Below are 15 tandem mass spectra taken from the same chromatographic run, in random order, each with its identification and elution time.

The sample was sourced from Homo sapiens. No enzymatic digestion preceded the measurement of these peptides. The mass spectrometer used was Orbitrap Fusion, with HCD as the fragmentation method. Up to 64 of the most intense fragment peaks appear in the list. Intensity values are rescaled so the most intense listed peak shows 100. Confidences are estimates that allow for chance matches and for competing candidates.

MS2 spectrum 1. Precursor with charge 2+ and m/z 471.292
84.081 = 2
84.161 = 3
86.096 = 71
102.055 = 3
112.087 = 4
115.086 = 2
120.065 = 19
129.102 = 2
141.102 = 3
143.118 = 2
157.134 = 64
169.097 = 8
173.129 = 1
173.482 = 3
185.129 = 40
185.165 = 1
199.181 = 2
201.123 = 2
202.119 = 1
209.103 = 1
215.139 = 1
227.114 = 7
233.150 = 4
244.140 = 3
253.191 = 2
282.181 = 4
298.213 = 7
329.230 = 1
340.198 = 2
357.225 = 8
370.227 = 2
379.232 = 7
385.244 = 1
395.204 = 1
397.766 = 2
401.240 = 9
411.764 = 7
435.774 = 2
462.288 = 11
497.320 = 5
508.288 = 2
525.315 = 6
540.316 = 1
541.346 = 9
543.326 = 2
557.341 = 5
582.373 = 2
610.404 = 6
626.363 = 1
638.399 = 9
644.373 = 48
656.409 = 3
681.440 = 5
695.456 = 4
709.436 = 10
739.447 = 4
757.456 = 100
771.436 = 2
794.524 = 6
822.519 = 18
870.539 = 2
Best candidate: ALLSRPALT
Probability: 99%
Assignments:
86.096 → imm L/I
102.055 → y1-18
112.087 → imm R-17
120.065 → y1
141.102 → internal PA-28
157.134 → a2
169.097 → internal PA
173.129 → internal LS-28
185.129 → b2
201.123 → internal LS
215.139 → y2-18
233.150 → y2
244.140 → internal SR
282.181 → internal PAL
298.213 → b3
357.225 → internal LSR
370.227 → y7-18(2+)
379.232 → y7(2+)
385.244 → b4
401.240 → y4
411.764 → b8(2+)
435.774 → y8(2+)
462.288 → parent-18(2+)
540.316 → y5-17
541.346 → b5
557.341 → y5
610.404 → a6
626.363 → y6-18
638.399 → b6
644.373 → y6
681.440 → a7
709.436 → b7
739.447 → y7-18
757.456 → y7
794.524 → a8
822.519 → b8
870.539 → y8
Retention time: 52.2 min

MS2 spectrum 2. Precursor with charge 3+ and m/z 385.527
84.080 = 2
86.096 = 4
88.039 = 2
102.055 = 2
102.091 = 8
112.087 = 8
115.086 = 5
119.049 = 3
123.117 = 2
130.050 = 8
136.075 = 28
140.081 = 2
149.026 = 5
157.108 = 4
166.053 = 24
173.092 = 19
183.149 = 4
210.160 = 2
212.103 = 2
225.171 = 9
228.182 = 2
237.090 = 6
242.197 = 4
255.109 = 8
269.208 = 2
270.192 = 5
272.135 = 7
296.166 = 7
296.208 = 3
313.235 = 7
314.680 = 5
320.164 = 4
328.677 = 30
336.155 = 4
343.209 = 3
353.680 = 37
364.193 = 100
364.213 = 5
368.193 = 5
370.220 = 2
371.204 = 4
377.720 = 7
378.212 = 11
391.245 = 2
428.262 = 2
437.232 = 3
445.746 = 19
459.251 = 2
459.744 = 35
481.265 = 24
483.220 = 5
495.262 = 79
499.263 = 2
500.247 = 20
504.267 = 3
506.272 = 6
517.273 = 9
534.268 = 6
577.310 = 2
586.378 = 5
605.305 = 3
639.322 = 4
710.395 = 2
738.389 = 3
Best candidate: RLDDRVYAM[+15.9949]
Probability: 99%
Assignments:
86.096 → imm L/I
88.039 → imm D
102.055 → y1-64
112.087 → imm R-17
136.075 → imm Y
166.053 → y1
173.092 → y2-64
237.090 → y2
242.197 → a2
270.192 → b2
272.135 → internal DR
320.164 → b5-17(2+)
328.677 → b5(2+)
336.155 → y3-64
364.193 → parent-64(3+)
368.193 → b3-17
371.204 → internal DRV
378.212 → b6(2+)
459.744 → b7(2+)
483.220 → b4-17
495.262 → b8(2+)
500.247 → b4
534.268 → internal DRVY
639.322 → b5-17
738.389 → b6-17
Retention time: 31.7 min

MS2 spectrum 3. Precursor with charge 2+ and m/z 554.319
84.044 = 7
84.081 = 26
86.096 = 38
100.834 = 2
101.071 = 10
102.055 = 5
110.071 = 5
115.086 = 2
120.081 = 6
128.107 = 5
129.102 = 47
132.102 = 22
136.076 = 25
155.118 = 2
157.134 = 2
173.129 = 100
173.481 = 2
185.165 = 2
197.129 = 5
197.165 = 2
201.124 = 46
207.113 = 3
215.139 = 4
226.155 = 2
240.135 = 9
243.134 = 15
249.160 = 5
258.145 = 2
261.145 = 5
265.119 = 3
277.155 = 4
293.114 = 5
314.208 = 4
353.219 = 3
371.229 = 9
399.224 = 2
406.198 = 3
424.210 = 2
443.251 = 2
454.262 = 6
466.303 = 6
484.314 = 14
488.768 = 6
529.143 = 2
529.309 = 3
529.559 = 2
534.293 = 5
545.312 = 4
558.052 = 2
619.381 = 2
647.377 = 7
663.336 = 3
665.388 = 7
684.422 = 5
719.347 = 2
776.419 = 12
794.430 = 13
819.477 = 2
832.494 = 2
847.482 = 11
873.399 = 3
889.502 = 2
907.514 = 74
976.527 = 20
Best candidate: TVLEKIYEL
Probability: 99%
Assignments:
84.044 → imm E-18
84.081 → imm K-17
86.096 → imm L/I
102.055 → imm E
132.102 → y1
136.076 → imm Y
173.129 → a2
201.124 → b2
240.135 → internal EK-18
243.134 → y2-18
249.160 → internal IY-28
258.145 → internal EK
261.145 → y2
265.119 → internal YE-28
277.155 → internal IY
293.114 → internal YE
314.208 → b3
353.219 → internal LEK-18
371.229 → internal LEK
406.198 → y3-18
424.210 → y3
443.251 → b4
454.262 → y7(2+)
484.314 → internal LEKI
488.768 → b8(2+)
534.293 → internal EKIY
545.312 → parent-18(2+)
647.377 → y5-18
665.388 → y5
776.419 → y6-18
794.430 → y6
889.502 → y7-18
907.514 → y7
976.527 → b8
Retention time: 76.8 min

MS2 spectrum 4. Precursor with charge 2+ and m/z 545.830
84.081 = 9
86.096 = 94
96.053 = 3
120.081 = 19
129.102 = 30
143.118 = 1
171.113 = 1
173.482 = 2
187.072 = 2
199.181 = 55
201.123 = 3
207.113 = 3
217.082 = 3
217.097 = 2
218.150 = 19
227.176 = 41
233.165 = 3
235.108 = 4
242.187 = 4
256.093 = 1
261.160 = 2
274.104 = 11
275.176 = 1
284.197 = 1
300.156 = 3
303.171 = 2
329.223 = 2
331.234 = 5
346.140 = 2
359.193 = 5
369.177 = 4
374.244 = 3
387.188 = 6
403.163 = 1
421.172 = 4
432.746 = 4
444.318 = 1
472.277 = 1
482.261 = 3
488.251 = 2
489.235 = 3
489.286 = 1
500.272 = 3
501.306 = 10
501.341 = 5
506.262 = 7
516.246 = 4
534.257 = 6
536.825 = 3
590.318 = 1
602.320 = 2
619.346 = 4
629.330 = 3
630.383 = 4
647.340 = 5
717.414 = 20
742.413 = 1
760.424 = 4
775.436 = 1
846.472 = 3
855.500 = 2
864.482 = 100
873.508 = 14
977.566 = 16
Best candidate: ILFSEGLIKA
Probability: 99%
Assignments:
84.081 → imm K-17
86.096 → imm L/I
120.081 → imm F
143.118 → internal GL-28
171.113 → internal GL
187.072 → internal EG
199.181 → a2
201.123 → y2-17
207.113 → internal FS-28
217.082 → internal SE
217.097 → internal FS-18
218.150 → y2
227.176 → b2
233.165 → internal LF-28
235.108 → internal FS
242.187 → internal IK
256.093 → internal SEG-18
261.160 → internal LF
274.104 → internal SEG
284.197 → internal GLI
300.156 → internal EGL
331.234 → y3
374.244 → b3
387.188 → internal SEGL
421.172 → internal FSEG
432.746 → y8(2+)
444.318 → y4
489.286 → y9(2+)
501.306 → b9(2+)
501.341 → y5
536.825 → parent-18(2+)
590.318 → b5
619.346 → a6
629.330 → b6-18
630.383 → y6
647.340 → b6
717.414 → y7
742.413 → b7-18
760.424 → b7
846.472 → y8-18
855.500 → b8-18
864.482 → y8
873.508 → b8
977.566 → y9
Retention time: 77.6 min

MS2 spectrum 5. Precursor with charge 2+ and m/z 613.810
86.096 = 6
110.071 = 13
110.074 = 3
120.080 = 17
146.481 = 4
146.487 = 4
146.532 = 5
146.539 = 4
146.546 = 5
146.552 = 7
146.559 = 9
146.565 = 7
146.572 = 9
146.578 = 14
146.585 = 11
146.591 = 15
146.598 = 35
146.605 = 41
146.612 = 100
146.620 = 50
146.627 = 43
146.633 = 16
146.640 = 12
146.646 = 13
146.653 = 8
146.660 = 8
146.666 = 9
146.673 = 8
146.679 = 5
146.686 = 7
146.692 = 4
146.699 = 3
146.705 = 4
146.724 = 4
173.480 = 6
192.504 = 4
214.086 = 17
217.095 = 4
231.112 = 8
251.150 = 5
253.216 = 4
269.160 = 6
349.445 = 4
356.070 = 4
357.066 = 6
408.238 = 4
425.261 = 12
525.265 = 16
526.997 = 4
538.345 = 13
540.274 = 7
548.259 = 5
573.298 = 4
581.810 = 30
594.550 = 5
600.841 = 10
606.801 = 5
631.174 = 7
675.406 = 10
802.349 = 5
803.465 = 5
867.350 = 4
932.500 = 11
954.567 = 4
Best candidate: FM[+15.9949]EQHIRHL
Probability: 99%
Assignments:
86.096 → imm L/I
110.071 → imm H
120.080 → imm F
231.112 → b2-64
251.150 → y2-18
269.160 → y2
408.238 → y3-17
425.261 → y3
538.345 → y4
540.274 → y8(2+)
548.259 → b8(2+)
581.810 → parent-64(2+)
675.406 → y5
802.349 → b6
803.465 → y6
932.500 → y7
Retention time: 29.2 min

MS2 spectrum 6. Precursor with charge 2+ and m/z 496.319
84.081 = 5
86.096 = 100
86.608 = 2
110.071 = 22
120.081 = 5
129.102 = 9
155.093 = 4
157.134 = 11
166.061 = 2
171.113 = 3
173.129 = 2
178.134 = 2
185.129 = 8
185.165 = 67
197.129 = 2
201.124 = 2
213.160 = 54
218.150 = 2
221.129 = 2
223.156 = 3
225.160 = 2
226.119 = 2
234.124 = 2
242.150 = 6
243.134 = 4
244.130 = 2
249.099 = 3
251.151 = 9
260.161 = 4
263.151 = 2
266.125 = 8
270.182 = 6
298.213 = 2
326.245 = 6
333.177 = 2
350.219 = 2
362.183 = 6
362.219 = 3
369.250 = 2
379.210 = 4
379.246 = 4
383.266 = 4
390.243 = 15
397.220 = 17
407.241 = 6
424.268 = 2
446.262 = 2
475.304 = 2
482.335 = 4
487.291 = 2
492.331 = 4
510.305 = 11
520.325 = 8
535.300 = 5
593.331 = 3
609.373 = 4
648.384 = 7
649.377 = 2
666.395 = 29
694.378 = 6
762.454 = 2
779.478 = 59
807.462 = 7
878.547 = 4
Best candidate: IVIGVLHQL
Probability: 99%
Assignments:
86.096 → imm L/I
110.071 → imm H
171.113 → internal IG
185.165 → a2
213.160 → b2
223.156 → internal LH-28
242.150 → y2-18
243.134 → y2-17
251.151 → internal LH
260.161 → y2
266.125 → internal HQ
270.182 → internal VIG
326.245 → b3
350.219 → internal VLH
369.250 → internal VIGV
379.210 → y3-18
383.266 → b4
390.243 → y7(2+)
397.220 → y3
407.241 → internal GVLH
482.335 → b5
510.305 → y4
609.373 → y5
666.395 → y6
762.454 → y7-17
779.478 → y7
878.547 → y8
Retention time: 74.6 min

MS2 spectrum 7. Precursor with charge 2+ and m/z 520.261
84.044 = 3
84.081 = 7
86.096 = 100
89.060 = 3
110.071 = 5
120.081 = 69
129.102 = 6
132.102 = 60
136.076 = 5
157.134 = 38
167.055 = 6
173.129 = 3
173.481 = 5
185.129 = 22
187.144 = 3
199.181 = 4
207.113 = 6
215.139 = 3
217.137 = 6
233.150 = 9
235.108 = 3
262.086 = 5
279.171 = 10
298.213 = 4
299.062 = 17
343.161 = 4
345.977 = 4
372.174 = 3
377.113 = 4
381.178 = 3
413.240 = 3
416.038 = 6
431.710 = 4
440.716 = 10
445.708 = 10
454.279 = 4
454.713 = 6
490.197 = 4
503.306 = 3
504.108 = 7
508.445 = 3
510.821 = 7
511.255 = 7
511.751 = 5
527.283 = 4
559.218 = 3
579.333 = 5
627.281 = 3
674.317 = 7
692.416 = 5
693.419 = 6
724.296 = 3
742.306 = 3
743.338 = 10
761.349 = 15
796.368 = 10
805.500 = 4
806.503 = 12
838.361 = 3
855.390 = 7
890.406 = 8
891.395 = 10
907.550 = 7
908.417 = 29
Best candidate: ALLDNM[+15.9949]SFL
Probability: 99%
Assignments:
86.096 → imm L/I
120.081 → imm F
132.102 → y1
157.134 → a2
185.129 → b2
207.113 → internal SF-28
235.108 → internal SF
262.086 → internal NM[+15.9949]
279.171 → y2
298.213 → b3
343.161 → internal LDN
377.113 → internal DNM[+15.9949]
413.240 → b4
490.197 → internal LDNM[+15.9949]
511.255 → parent-18(2+)
511.751 → parent-17(2+)
527.283 → b5
627.281 → y5
674.317 → b6
724.296 → y6-18
742.306 → y6
743.338 → b7-18
761.349 → b7
838.361 → y7-17
855.390 → y7
890.406 → b8-18
891.395 → b8-17
908.417 → b8
Retention time: 92.2 min

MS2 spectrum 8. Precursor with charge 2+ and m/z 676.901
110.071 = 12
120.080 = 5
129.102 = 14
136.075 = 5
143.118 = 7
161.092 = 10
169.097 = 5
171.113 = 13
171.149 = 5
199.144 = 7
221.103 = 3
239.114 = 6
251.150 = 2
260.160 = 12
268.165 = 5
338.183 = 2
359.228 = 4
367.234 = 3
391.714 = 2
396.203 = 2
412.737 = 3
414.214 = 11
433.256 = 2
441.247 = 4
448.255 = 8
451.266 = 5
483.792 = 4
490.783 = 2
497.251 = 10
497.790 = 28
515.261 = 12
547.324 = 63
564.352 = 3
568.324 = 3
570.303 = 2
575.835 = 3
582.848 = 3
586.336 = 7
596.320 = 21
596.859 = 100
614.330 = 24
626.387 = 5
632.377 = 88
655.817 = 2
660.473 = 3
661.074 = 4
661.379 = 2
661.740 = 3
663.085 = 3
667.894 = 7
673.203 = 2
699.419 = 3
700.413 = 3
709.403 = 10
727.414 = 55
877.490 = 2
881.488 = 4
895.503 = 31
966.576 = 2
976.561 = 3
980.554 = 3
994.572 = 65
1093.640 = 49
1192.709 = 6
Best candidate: YLHTVIPAVVVAA
Probability: 99%
Assignments:
110.071 → imm H
136.075 → imm Y
143.118 → internal AV-28
161.092 → y2
169.097 → internal PA
171.113 → internal AV
171.149 → internal VV-28
199.144 → internal VV
221.103 → internal HT-18
239.114 → internal HT
251.150 → internal LH
260.160 → y3
268.165 → internal PAV
338.183 → internal HTV
359.228 → y4
367.234 → internal PAVV
396.203 → b3-18
412.737 → b7(2+)
414.214 → b3
448.255 → b8(2+)
451.266 → internal LHTV
497.251 → b4-18
497.790 → b9(2+)
515.261 → b4
547.324 → b10(2+)
586.336 → a5
596.320 → b5-18
596.859 → b11(2+)
614.330 → b5
626.387 → y7
632.377 → b12(2+)
667.894 → parent-18(2+)
699.419 → a6
709.403 → b6-18
727.414 → b6
877.490 → b8-18
895.503 → b8
966.576 → a9
976.561 → b9-18
994.572 → b9
1093.640 → b10
1192.709 → b11
Retention time: 80.0 min

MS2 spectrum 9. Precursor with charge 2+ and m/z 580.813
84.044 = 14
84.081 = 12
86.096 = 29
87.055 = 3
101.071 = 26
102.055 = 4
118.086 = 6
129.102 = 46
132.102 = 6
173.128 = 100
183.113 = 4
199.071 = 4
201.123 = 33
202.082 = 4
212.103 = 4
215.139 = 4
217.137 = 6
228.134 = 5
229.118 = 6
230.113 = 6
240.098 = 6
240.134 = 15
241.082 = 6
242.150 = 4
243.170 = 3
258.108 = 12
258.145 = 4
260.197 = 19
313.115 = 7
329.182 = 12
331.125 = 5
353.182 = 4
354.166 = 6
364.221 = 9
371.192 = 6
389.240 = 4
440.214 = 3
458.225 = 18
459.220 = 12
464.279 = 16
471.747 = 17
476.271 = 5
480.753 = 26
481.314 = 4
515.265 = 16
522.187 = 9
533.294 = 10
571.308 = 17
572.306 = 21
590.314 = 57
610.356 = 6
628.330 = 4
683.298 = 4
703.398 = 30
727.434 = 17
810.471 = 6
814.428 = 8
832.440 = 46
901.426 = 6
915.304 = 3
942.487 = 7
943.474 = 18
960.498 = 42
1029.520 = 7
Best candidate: SLQELGGSEKL
Probability: 99%
Assignments:
84.044 → imm E-18
84.081 → imm K-17
86.096 → imm L/I
101.071 → imm Q
102.055 → imm E
132.102 → y1
173.128 → a2
183.113 → b2-18
201.123 → b2
202.082 → internal GGS
228.134 → internal LGG
230.113 → internal QE-28
240.098 → internal QE-18
242.150 → internal LQ
243.170 → y2-17
258.108 → internal QE
258.145 → y5-18(2+)
260.197 → y2
329.182 → b3
331.125 → internal GGSE
353.182 → internal LQE-18
371.192 → internal LQE
389.240 → y3
440.214 → b4-18
458.225 → b4
471.747 → y9-18(2+)
476.271 → y4
480.753 → y9(2+)
515.265 → b10(2+)
533.294 → y5
571.308 → b5
590.314 → y6
628.330 → b6
703.398 → y7
814.428 → y8-18
832.440 → y8
901.426 → b9
942.487 → y9-18
943.474 → y9-17
960.498 → y9
1029.520 → b10
Retention time: 51.0 min

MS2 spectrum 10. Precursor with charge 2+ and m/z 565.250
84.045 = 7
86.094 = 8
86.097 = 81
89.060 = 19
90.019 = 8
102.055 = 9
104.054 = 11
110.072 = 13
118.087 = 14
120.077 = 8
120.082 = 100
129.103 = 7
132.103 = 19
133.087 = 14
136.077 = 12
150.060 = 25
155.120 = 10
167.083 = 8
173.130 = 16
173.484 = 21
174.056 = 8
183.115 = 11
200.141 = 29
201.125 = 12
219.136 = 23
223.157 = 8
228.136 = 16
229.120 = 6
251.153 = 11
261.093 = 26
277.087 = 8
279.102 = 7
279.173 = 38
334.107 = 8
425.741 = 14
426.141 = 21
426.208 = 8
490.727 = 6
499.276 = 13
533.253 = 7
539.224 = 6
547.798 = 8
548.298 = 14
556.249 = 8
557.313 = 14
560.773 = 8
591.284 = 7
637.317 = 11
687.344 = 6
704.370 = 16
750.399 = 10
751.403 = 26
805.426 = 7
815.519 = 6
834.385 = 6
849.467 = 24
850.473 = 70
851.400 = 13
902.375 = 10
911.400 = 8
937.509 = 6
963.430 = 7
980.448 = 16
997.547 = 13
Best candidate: NLTDFLM[+15.9949]EM
Probability: 99%
Assignments:
84.045 → imm E-18
86.097 → imm L/I
102.055 → imm E
104.054 → imm M
120.082 → imm F
150.060 → y1
200.141 → a2
228.136 → b2
261.093 → y2-18
277.087 → internal M[+15.9949]E
279.102 → y2
426.141 → y3
426.208 → b4-18
533.253 → parent-64(2+)
539.224 → y4
556.249 → parent-18(2+)
591.284 → b5
687.344 → b6-17
704.370 → b6
834.385 → b7-17
851.400 → b7
902.375 → y7
963.430 → b8-17
980.448 → b8
Retention time: 109.9 min

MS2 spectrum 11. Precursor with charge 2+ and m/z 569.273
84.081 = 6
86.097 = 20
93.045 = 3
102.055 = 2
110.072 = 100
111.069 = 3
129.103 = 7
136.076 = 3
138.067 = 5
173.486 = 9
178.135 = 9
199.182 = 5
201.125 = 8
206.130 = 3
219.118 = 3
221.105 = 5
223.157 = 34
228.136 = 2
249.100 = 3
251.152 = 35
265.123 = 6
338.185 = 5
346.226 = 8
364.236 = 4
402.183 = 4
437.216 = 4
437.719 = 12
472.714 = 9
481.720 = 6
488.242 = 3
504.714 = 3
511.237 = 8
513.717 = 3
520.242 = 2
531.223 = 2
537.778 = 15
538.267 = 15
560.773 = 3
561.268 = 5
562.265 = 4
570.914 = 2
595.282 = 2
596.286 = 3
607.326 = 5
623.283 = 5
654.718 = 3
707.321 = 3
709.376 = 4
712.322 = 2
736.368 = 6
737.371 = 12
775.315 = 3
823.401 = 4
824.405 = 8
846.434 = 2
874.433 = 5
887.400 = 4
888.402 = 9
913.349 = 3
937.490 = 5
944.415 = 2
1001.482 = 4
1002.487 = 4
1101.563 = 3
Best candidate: HLINEEHM[+15.9949]V
Probability: 99%
Assignments:
86.097 → imm L/I
102.055 → imm E
110.072 → imm H
201.125 → y2-64
223.157 → a2
228.136 → internal IN
251.152 → b2
265.123 → y2
338.185 → y3-64
346.226 → b3-18
364.236 → b3
402.183 → y3
437.216 → b7(2+)
531.223 → y4
607.326 → b5
736.368 → b6
823.401 → y7-64
887.400 → y7
Retention time: 31.6 min

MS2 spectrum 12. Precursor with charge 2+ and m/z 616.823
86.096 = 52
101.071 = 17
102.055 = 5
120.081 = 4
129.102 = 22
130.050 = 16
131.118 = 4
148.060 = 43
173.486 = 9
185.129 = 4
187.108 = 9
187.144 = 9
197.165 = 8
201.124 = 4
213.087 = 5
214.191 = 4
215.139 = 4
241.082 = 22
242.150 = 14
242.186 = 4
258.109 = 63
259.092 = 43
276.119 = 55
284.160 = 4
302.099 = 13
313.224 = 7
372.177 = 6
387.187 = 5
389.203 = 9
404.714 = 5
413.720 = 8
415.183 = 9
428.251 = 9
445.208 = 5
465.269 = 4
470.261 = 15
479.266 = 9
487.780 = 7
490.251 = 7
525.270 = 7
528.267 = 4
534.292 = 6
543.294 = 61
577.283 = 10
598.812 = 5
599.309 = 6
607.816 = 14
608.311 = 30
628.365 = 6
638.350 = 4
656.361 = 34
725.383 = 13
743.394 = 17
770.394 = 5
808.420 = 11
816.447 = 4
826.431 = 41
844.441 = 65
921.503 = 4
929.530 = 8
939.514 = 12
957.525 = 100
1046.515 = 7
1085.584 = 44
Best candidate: KLADDLSTLQE
Probability: 99%
Assignments:
86.096 → imm L/I
101.071 → imm Q
102.055 → imm E
130.050 → y1-18
148.060 → y1
185.129 → internal LA
187.144 → internal TL-28
201.124 → internal LS
214.191 → a2
215.139 → internal TL
242.150 → internal LQ
242.186 → b2
258.109 → y2-18
259.092 → y2-17
276.119 → y2
302.099 → internal ADD
313.224 → b3
372.177 → y3-17
389.203 → y3
413.720 → b8-18(2+)
415.183 → internal LADD
428.251 → b4
470.261 → b9-18(2+)
479.266 → b9(2+)
490.251 → y4
525.270 → b5-18
534.292 → b10-18(2+)
543.294 → b10(2+)
577.283 → y5
607.816 → parent-18(2+)
608.311 → parent-17(2+)
628.365 → a6
638.350 → b6-18
656.361 → b6
725.383 → b7-18
743.394 → b7
816.447 → a8
826.431 → b8-18
844.441 → b8
929.530 → a9
939.514 → b9-18
957.525 → b9
1085.584 → b10
Retention time: 57.3 min

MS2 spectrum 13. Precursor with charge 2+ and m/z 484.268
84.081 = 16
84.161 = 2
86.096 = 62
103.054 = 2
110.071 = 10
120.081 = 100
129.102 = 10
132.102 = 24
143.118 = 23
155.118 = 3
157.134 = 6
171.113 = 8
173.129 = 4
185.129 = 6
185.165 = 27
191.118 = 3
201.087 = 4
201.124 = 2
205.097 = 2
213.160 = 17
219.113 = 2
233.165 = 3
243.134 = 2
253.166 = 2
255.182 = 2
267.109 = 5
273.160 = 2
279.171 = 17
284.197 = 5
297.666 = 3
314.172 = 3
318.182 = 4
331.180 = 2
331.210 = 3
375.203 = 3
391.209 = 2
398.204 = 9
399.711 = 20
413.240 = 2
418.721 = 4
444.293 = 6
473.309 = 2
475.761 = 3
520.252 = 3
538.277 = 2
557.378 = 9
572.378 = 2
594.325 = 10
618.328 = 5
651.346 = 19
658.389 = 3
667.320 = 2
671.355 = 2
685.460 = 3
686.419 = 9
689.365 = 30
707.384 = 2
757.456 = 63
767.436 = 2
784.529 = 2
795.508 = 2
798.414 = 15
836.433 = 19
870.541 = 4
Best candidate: KMASSLAFL
Probability: 90%
Could also be: GLKMASTFI, probability 10%
Different peptides fit this precursor.
Assignments, taking the likeliest candidate:
84.081 → imm K-17
86.096 → imm L/I
120.081 → imm F
132.102 → y1
173.129 → internal SL-28
191.118 → internal AF-28
201.124 → internal SL
219.113 → internal AF
279.171 → y2
331.180 → b3
418.721 → b8(2+)
618.328 → b6
671.355 → b7-18
689.365 → b7
836.433 → b8
Further peaks fit a co-eluting peptide: ALVLVLNKV (2+), giving b2 185.129, b3 284.197, y4 473.309, y5 572.378, y6 685.460, y7 784.529
Retention time: 72.5 min

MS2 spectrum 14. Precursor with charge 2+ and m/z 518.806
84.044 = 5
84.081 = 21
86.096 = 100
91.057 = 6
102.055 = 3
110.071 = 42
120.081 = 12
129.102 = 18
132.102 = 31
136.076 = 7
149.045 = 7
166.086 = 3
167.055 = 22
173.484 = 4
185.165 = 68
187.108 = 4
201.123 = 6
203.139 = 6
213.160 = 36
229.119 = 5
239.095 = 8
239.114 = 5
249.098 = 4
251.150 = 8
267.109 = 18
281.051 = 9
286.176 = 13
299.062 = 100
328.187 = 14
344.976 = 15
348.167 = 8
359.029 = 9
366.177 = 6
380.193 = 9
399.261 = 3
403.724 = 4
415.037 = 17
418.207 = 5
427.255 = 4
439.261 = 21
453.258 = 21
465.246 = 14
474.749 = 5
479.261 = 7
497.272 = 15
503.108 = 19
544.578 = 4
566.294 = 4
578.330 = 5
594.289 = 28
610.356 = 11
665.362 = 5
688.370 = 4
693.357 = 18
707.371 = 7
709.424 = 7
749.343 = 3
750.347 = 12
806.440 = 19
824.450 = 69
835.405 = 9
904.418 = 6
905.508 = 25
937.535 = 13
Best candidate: VLDVIHEVL
Probability: 99%
Assignments:
84.044 → imm E-18
86.096 → imm L/I
102.055 → imm E
110.071 → imm H
132.102 → y1
185.165 → a2
201.123 → internal LD-28
213.160 → b2
229.119 → internal LD
239.114 → internal HE-28
249.098 → internal HE-18
251.150 → internal IH
267.109 → internal HE
328.187 → b3
348.167 → internal HEV-18
366.177 → internal HEV
380.193 → internal IHE
399.261 → a4
403.724 → b7(2+)
427.255 → b4
453.258 → b8(2+)
465.246 → internal DVIH
479.261 → y4-18
497.272 → y4
610.356 → y5
709.424 → y6
806.440 → b7
824.450 → y7
905.508 → b8
937.535 → y8
Retention time: 83.1 min

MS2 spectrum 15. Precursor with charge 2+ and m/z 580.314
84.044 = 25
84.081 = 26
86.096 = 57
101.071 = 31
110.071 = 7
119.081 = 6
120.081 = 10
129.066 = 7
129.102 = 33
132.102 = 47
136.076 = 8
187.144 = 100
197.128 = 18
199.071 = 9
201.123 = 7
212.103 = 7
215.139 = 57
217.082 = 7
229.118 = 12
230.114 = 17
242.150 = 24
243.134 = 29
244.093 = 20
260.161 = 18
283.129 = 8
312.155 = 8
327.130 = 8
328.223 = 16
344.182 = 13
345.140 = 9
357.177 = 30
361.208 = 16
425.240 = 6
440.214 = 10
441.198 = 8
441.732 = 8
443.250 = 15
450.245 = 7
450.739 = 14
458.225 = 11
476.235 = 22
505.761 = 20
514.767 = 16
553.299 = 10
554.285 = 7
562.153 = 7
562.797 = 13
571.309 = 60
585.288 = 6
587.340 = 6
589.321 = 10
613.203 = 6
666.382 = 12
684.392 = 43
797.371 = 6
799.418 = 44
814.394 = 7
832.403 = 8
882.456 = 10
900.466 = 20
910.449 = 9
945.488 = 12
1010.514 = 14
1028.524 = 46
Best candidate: TLLDQLDTQL
Probability: 99%
Assignments:
84.044 → imm Q-17
86.096 → imm L/I
101.071 → imm Q
132.102 → y1
187.144 → a2
197.128 → b2-18
199.071 → internal DT-18
201.123 → internal LD-28
212.103 → internal TQ-18
215.139 → b2
217.082 → internal DT
229.118 → internal LD
230.114 → internal TQ
242.150 → y2-18
243.134 → y2-17
244.093 → internal DQ
260.161 → y2
327.130 → internal DTQ-18
328.223 → b3
344.182 → y3-17
345.140 → internal DTQ
357.177 → internal LDQ
361.208 → y3
425.240 → b4-18
443.250 → b4
458.225 → y4-18
476.235 → y4
553.299 → b5-18
554.285 → b5-17
571.309 → b5
589.321 → y5
666.382 → b6-18
684.392 → b6
799.418 → b7
814.394 → y7-18
832.403 → y7
882.456 → b8-18
900.466 → b8
945.488 → y8
1010.514 → b9-18
1028.524 → b9
Retention time: 98.5 min